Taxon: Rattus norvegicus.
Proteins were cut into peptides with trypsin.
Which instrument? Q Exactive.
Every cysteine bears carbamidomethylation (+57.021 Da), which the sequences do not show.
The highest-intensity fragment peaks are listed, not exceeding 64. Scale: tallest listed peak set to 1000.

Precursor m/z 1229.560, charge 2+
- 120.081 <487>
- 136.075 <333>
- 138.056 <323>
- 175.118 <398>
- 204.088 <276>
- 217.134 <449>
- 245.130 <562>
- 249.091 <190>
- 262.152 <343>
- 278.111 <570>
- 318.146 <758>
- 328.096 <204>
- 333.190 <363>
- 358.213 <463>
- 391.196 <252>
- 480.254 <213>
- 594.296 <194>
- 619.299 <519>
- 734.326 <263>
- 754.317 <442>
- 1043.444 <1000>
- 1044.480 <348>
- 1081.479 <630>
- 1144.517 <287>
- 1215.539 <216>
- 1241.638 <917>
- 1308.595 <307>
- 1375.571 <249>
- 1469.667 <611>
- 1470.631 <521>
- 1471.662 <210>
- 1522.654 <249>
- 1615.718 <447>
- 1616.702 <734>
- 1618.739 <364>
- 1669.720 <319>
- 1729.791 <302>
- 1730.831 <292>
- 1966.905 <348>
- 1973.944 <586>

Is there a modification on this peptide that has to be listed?
No, nothing to report.

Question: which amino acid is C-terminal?
Arginine, R.

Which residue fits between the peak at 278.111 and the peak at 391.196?
Between the peaks lies a gap of 113.085, matching leucine or isoleucine (L/I), for which the residue mass is 113.084.

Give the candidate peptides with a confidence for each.
YNLTPSIFFCATPPDDGNLCR (confidence 99%)

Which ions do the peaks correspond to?
imm(F) = 120.081; imm(Y) = 136.075; y1 = 175.118; b2 = 278.111; b3 = 391.196; y5 = 619.299; y6 = 734.326; y9 = 1043.444; y10 = 1144.517; y11 = 1215.539; y12 = 1375.571; y13 = 1522.654; y14 = 1669.720; y17 = 1966.905

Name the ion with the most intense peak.
m/z 1043.444 is due to y9, that is, the last 9 residues (PPDDGNLCR), charge 1+.

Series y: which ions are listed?
y1, y5, y6, y9, y10, y11, y12, y13, y14 and y17.

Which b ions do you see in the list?
b2 and b3.